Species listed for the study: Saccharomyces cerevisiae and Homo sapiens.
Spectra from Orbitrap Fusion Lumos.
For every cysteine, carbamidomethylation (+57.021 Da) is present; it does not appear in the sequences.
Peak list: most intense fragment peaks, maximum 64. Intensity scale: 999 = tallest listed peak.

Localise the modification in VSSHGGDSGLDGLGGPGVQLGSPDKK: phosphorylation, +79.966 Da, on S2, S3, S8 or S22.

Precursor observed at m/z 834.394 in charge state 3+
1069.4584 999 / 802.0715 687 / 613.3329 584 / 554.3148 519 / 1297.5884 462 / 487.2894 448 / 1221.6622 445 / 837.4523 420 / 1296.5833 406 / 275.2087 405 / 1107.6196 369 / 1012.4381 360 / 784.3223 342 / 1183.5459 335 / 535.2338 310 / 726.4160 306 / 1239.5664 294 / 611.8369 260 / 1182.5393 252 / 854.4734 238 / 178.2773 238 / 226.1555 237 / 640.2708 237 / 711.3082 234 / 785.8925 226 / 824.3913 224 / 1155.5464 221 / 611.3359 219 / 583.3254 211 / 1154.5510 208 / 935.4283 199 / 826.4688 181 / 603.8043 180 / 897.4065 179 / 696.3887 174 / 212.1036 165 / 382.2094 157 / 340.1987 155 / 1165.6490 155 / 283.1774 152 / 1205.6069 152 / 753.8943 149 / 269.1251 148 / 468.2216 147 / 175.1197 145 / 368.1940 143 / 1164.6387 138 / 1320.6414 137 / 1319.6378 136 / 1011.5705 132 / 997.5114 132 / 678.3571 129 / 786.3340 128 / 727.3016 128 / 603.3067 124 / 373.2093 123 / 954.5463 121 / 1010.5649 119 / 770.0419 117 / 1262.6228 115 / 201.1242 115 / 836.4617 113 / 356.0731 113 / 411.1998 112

b11 at 1012.4381, b12 at 1069.4584 and b15 at 1296.5833 will fit S22 but will not fit S8. Ion(s) b11 at 1012.4381, b12 at 1069.4584 and b15 at 1296.5833: match for S22, no match for S3. When tested against b11 at 1012.4381, b12 at 1069.4584 and b15 at 1296.5833, the placement at S22 holds and the placement at S2 does not. VSSHGGDSGLDGLGGPGVQLGS(ph)PDKK, modified at S22.

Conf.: 99%
Annotated peaks: y2 (275.2087) | y4 (487.2894) | y6 (711.3082) | y7 (824.3913) | y11 (1205.6069) | y11++ (603.3067) | y12 (1262.6228) | y13 (1319.6378) | b4 (411.1998) | b5 (468.2216) | b7 (640.2708) | b8 (727.3016) | b9 (784.3223) | b10 (897.4065) | b11 (1012.4381) | b12 (1069.4584) | b12++ (535.2338) | b13 (1182.5393) | b14 (1239.5664) | b15 (1296.5833) | y3-NH3 (373.2093) | y6-H3PO4 (613.3329) | y7-H3PO4 (726.4160) | y8-H3PO4 (854.4734) | y8-NH3 (935.4283) | y10-H3PO4 (1010.5649) | y11-H3PO4 (1107.6196) | y11-H3PO4++ (554.3148) | y12-H3PO4 (1164.6387) | y13-H3PO4 (1221.6622) | y13-H3PO4++ (611.3359) | y15-H3PO4++ (696.3887) | y16-H3PO4++ (753.8943) | a13 (1154.5510) | internal GGP (212.1036) | internal GGPG (269.1251) | internal PGVQ (382.2094) | y11++ isotope (603.8043) | y13-H3PO4++ isotope (611.8369) | y10-H3PO4 isotope (1011.5705) | a13 isotope (1155.5464) | y12-H3PO4 isotope (1165.6490) | b13 isotope (1183.5459) | b15 isotope (1297.5884) | y13 isotope (1320.6414)